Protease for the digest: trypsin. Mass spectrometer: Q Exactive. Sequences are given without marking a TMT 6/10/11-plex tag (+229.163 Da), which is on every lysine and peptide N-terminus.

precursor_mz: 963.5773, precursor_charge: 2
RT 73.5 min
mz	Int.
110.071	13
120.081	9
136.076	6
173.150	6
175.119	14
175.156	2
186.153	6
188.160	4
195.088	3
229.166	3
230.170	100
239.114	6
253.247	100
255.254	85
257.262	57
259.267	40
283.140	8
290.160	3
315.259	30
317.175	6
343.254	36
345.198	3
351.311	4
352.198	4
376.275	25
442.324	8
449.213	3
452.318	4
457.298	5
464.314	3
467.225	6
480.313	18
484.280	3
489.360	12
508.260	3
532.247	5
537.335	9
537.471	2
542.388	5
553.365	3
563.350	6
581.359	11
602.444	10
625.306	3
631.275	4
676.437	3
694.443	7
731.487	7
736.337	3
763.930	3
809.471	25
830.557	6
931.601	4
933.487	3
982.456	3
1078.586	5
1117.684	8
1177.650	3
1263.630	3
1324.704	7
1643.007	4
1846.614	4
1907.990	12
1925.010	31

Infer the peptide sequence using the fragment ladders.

The 2+ precursor ion, m/z 963.5773, has neutral mass 1925.140 Da.

The y ladder begins at 19.018 (water plus a proton) and is read from the C-terminus:
y1 376.275: +357.257 = K(+229.16)
y2 489.360: +113.085 = L/I
y3 602.444: +113.084 = L/I
y4 731.487: +129.043 = E
y5 830.557: +99.070 = V
y6 931.601: +101.044 = T
y7 1117.684: +186.083 = W
Last y ion to whole peptide (MH+): 808.46 = a gap (residues unknown)

b series, N-terminal residue first, counted from a proton (1.007):
b1 343.254: +342.247 = L/I with the terminal +229.16
b2 480.313: +137.059 = H
b3 581.359: +101.046 = T
b4 694.443: +113.084 = L/I
b5 809.471: +115.028 = D
b ion 1324.704: +515.233 = a gap (residues unknown)
Taking water and the last b ion from MH+ leaves 583.43 = a gap (residues unknown)

The assignment is IHTIDWTVELLK, and calculation gives its mass as 1925.139 Da. The mass differences alone cannot distinguish L from I.

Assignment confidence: 99%
Explained peaks: 110.071 -> imm. H, 230.170 -> tag ion, 315.259 -> a1, 343.254 -> b1, 352.198 -> internal-HTI, 376.275 -> y1, 452.318 -> a2, 457.298 -> y6-18^2, 467.225 -> internal-HTID, 480.313 -> b2, 489.360 -> y2, 553.365 -> a3, 563.350 -> b3-18, 581.359 -> b3, 602.444 -> y3, 676.437 -> b4-18, 694.443 -> b4, 731.487 -> y4, 809.471 -> b5, 830.557 -> y5, 931.601 -> y6, 1078.586 -> b7-18, 1117.684 -> y7, 1177.650 -> b8-18, 1324.704 -> b9